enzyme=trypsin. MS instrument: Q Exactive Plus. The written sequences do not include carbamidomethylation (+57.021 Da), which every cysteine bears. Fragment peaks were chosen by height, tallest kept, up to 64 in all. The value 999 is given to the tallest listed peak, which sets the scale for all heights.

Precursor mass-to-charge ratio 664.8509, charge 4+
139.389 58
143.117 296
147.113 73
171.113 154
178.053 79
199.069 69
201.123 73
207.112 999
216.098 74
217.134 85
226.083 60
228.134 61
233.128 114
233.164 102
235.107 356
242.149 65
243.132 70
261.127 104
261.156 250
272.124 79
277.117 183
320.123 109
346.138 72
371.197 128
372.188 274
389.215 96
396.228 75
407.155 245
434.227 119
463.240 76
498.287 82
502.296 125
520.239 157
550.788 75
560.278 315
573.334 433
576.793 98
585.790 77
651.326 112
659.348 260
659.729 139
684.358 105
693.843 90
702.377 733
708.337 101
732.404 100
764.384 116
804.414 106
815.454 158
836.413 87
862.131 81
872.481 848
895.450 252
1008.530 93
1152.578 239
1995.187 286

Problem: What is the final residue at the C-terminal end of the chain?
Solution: K, lysine.

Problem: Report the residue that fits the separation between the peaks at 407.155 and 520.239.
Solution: For a gap of 113.084, the match is leucine or isoleucine (L/I), with residue mass 113.084.

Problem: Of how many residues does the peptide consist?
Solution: 25 residues long.

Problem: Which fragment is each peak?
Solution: 147.113 is y(1) +K; 261.156 is y(2) +N; 389.215 is y(3) +Q; 502.296 is y(4) +L; 573.334 is y(5) +A; 702.377 is y(6) +E; 815.454 is y(7) +I; 872.481 is y(8) +G; 235.107 is b(2) +SF; 407.155 is b(4) +GD; 520.239 is b(5) +I; 764.384 is b(14)^2+; 836.413 is b(16)^2+ +SG; 372.188 is y(3)-17; 207.112 is a(2); 143.117 is int(GI-28); 171.113 is int(GI); 201.123 is int(IS); 228.134 is int(GIG); 242.149 is int(LQ); 243.132 is int(IE); 320.123 is int(FGD); 651.326 is int(PLVHGM[Oxidation])

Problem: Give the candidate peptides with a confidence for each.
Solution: SFGDIPLVHGM[Oxidation]PFISGIGIEALQNK (0.98)

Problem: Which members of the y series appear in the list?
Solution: y1, y2, y3, y4, y5, y6, y7 and y8.

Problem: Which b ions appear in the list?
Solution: b2, b4, b5, b14 and b16.

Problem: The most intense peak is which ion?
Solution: m/z 207.112: a(2), the first 2 residues (SF), charge 1+, minus CO.